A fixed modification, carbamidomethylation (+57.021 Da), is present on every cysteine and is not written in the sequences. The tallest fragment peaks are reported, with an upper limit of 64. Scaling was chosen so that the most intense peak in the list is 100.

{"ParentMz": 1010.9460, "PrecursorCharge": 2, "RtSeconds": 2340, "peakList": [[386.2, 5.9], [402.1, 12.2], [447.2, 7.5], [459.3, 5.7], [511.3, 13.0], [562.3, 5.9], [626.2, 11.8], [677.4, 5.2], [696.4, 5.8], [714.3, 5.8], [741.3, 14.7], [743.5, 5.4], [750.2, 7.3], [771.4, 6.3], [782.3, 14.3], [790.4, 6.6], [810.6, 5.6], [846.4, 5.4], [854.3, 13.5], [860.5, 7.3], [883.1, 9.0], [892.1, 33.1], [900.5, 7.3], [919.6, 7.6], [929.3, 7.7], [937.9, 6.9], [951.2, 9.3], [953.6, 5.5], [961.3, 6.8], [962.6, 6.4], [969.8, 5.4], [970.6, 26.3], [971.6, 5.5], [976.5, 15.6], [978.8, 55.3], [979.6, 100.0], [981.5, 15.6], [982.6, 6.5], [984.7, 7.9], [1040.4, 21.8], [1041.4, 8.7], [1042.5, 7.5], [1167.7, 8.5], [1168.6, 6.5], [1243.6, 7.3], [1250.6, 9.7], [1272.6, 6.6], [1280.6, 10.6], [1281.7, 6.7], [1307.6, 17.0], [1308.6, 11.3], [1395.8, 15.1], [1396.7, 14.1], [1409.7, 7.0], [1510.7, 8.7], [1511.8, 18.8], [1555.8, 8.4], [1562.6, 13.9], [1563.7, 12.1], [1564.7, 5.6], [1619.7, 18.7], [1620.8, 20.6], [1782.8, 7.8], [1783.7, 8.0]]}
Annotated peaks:
| m/z | ion |
|---|---|
| 511.3 | y4 |
| 626.2 | y5 +D |
| 741.3 | y6 +D |
| 854.3 | y7 +L |
| 1040.4 | y8 +W |
| 1250.6 | y10 +PI |
| 1307.6 | y11 +G |
| 1562.6 | y14 +PGT |
| 782.3 | y14^2 |
| 1619.7 | y15 +G |
| 1782.8 | y16 +Y |
| 892.1 | y16^2 |
| 402.1 | b3 +THY |
| 459.3 | b4 +G |
| 714.3 | b7 +PGT |
| 771.4 | b8 +G |
| 981.5 | b10 +PI |
| 1280.6 | b12 +WL |
| 1395.8 | b13 +D |
| 1510.7 | b14 +D |
| 937.9 | b17^2 +M[Oxidation]GC |
| 883.1 | y16-H2O^2 |
| 696.4 | b7-H2O |
| 982.6 | b10 isotope |
| 1041.4 | y8 isotope |
| 1281.7 | b12 isotope |
| 1308.6 | y11 isotope |
| 1396.7 | b13 isotope |
| 1563.7 | y14 isotope |
| 1620.8 | y15 isotope |
| 1783.7 | y16 isotope |
Hits:
1) THYGPGTGPIWLDDM[Oxidation]GCK (confidence 99%)
Mods: oxidation on M15; Formula: C88H129N23O28S2; Precursor mass error: -2.2 ppm; Backbone bonds with an ion: 11 of 17; Source protein: Soluble scavenger receptor cysteine-rich domain-containing protein SSC5D (SSC5D, A1L4H1); Position in protein: 825-842; Protein's organism: Homo sapiens; Residues the ladder does not order: T1-H2, P5-T7, P9-I10, M15-C17

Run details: This sample is of Homo sapiens origin. The sample: strain: endometrial stromal cells from menstrual blood; material: conditioned medium (secretome); treatment: sublethal H2O2 oxidative stress (senescent); time: 7 days after oxidative stress; medium: serum-free DMEM/F12, 16 h conditioning. The protein sample was treated with trypsin for digestion. Tandem mass spectra were obtained on LTQ Orbitrap Velos. Expect fragment mass errors of up to 0.5 m/z.